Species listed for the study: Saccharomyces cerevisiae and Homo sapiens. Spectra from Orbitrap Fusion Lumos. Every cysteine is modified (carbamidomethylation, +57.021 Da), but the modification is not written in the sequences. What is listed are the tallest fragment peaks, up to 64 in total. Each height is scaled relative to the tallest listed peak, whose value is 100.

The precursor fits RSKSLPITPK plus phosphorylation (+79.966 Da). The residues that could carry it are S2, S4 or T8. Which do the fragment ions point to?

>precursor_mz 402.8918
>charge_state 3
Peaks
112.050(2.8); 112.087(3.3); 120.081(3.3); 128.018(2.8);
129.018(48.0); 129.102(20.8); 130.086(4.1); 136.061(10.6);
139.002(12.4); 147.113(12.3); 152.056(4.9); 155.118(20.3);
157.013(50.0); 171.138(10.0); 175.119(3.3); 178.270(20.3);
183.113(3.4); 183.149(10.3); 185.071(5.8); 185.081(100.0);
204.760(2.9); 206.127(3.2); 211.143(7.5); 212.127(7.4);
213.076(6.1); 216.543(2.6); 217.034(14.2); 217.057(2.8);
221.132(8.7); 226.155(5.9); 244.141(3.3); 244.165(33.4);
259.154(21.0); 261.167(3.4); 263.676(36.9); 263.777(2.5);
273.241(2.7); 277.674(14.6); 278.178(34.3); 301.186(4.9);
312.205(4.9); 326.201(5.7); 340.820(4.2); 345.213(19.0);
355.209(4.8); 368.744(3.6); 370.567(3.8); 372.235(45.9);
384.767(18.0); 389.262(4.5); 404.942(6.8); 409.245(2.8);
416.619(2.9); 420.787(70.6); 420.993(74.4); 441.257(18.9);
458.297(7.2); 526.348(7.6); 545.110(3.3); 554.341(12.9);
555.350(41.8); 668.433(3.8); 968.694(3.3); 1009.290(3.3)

The site turns out to be S4: RSKS[Phospho]LPITPK. What is seen for b2 at 244.141 and b3 at 372.235 fits S4 and does not fit S2. Supporting ion data: y5²⁺ at 278.178, y3 at 345.213 and y5 at 555.350. Fit: S4, not T8.

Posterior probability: 99%
Annotation:
112.087  immonium R-NH3
129.102  y1-H2O
130.086  y1-NH3
147.113  y1
221.132  b4-H3PO4²⁺
226.155  y2-H2O
244.141  b2
244.165  y2
277.674  b5-H3PO4²⁺
278.178  y5²⁺
326.201  b6-H3PO4²⁺
345.213  y3
355.209  b3-NH3
372.235  b3
409.245  int PITP
441.257  b4-H3PO4
458.297  y4
554.341  b5-H3PO4
555.350  y5
668.433  y6